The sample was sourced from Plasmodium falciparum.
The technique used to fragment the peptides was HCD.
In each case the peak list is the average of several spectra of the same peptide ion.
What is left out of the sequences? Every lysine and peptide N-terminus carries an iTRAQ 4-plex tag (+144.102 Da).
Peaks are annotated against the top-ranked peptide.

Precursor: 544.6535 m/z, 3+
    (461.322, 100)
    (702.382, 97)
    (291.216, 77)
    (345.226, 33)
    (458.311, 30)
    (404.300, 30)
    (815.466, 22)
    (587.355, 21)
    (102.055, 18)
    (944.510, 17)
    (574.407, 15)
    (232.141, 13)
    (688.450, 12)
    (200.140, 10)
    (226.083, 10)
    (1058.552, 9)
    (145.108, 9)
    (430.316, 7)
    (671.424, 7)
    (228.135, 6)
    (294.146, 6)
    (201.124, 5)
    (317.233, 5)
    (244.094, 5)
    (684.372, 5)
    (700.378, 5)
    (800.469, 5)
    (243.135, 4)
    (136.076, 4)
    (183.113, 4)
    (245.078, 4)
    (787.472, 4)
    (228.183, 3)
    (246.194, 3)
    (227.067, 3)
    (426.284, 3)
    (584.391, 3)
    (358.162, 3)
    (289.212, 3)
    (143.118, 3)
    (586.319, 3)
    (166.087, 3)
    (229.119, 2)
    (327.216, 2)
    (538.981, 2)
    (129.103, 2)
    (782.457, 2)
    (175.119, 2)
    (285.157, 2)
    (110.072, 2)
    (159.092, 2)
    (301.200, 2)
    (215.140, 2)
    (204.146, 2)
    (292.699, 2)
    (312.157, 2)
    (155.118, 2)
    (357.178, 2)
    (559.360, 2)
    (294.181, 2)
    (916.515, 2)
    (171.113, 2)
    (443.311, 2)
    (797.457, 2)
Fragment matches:
mz,ion
291.216,y1
404.300,y2
461.322,y3
574.407,y4
688.450,y5
232.141,b1
345.226,b2
458.311,b3
587.355,b4
702.382,b5
815.466,b6
944.510,b7
1058.552,b8
443.311,y3-H2O
671.424,y5-NH3
800.469,y6-NH3
327.216,b2-H2O
684.372,b5-H2O
797.457,b6-H2O
204.146,a1
317.233,a2
430.316,a3
559.360,a4
787.472,a6
916.515,a7
538.981,precursor-NH3+++
143.118,internal LG-CO
171.113,internal LG
200.140,internal NL-CO
201.124,internal DL-CO
215.140,internal IE-CO
226.083,internal EN-H2O
227.067,internal ED-H2O
228.135,internal NL
229.119,internal DL
243.135,internal IE
244.094,internal EN
245.078,internal ED
285.157,internal NLG
357.178,internal LEN
358.162,internal IED
102.055,imm(E)
145.108,whole tag
Sequence: SIIEDLENLGLK (confidence 99%)
Modifications: only the fixed ones | Chemical formula: C67[13C]6H126N16[15N]2O23 | Residues the ladder does not order: none